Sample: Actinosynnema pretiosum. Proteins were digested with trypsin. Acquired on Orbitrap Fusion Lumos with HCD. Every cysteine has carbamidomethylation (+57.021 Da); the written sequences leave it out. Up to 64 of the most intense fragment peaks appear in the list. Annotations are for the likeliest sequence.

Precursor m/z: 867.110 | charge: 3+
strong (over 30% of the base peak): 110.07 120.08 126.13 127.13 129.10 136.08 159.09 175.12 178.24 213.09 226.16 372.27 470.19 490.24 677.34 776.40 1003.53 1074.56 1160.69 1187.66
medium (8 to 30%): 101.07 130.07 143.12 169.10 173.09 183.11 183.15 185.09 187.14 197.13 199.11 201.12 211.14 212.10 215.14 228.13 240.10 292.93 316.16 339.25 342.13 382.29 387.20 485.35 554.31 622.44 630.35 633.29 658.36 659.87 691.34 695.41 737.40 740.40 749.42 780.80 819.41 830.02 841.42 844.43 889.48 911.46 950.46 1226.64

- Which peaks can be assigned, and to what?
  y1 at 175.12; y6 at 677.34; y7 at 776.40; y8 at 889.48; y9 at 1003.53; y10 at 1074.56; y11 at 1187.66; b2 at 169.10; b3 at 316.16; b4 at 387.20; b7 at 658.36; b9 at 844.43; int. PDE at 342.13; int. PDEQ at 470.19; imm. Q at 101.07; imm. F at 120.08; imm. W at 159.09

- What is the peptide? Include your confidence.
  1. PAFATGLDAPDEQVLANLVWASGTR (almost certain)